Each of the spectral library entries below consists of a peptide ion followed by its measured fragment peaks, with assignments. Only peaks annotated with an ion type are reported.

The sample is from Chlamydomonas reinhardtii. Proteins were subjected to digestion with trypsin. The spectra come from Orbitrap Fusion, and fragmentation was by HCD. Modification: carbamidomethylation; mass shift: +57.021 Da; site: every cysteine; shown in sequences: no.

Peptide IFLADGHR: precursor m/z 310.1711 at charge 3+
110.071	100	imm H
120.081	999	imm F
156.592	36	y2 2+
158.092	58	y1-NH3
167.092	33	internal GH-CO
175.119	304	y1
185.103	50	y3 2+
195.088	34	internal GH
233.165	485	a2
261.160	65	b2
312.178	34	y2
352.173	58	y3-NH3
369.199	626	y3
484.226	272	y4
537.252	72	y5-H2O
555.263	572	y5
668.348	127	y6
Confidence: 99%